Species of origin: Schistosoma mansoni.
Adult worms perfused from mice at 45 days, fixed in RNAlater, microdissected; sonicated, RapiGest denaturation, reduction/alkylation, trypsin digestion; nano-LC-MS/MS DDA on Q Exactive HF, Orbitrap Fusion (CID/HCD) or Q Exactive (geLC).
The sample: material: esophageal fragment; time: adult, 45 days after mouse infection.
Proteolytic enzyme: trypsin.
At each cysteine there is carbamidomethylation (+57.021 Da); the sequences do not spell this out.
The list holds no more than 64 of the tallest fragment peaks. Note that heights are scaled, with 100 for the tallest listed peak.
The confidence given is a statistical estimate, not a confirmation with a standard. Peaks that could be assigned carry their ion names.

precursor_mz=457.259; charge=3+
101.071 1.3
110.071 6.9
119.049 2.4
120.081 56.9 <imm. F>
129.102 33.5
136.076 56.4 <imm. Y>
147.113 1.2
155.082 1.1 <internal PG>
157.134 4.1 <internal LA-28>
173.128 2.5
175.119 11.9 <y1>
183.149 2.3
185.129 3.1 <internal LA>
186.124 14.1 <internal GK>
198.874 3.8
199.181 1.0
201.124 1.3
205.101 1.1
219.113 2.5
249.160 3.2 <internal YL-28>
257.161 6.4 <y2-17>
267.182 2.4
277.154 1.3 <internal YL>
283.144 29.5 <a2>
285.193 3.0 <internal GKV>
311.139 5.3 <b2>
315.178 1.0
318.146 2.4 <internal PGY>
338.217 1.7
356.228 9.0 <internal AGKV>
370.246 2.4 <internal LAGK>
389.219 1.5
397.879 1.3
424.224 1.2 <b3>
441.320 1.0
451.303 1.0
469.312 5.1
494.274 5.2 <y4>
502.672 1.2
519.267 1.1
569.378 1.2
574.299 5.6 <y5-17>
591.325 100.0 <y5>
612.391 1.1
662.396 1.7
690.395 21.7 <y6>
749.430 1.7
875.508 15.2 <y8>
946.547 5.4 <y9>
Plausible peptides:
1. FYLAGKVPGYVR (0.99)
Formula: C67H100N16O15 | Explained intensity: 81% | Bonds covered: 7 of 11 | Neutral mass: 1368.755 Da | Order not fixed by the main ion series: F1-Y2, G5-K6, G9-V11